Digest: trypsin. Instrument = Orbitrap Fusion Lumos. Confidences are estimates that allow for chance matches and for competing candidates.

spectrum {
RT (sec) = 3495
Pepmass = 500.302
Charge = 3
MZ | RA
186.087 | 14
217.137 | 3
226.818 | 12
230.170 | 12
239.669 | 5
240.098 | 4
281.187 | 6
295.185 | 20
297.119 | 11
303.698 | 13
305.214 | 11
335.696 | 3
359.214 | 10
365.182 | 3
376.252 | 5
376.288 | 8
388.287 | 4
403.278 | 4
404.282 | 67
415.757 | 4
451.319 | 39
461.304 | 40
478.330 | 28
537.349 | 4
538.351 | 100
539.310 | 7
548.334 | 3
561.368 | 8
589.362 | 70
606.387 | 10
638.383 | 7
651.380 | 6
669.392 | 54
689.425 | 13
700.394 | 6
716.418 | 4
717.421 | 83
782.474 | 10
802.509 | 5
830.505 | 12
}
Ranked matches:
- [+304.2071]-VGQQLMSK[+304.2071] (high, 99%)
Share of listed intensity explained: 76% | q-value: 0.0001 | Neutral mass: 1497.884 Da
What each peak is:
186.09 → GQ internal
305.21 → intact tag
376.29 → a1
404.28 → b1
451.32 → y1
461.30 → b2
538.35 → y2
539.31 → y7-H2O++
561.37 → a3
589.36 → b3
651.38 → y3-H2O
669.39 → y3
689.43 → a4
700.39 → b4-NH3
717.42 → b4
782.47 → y4
802.51 → a5
830.51 → b5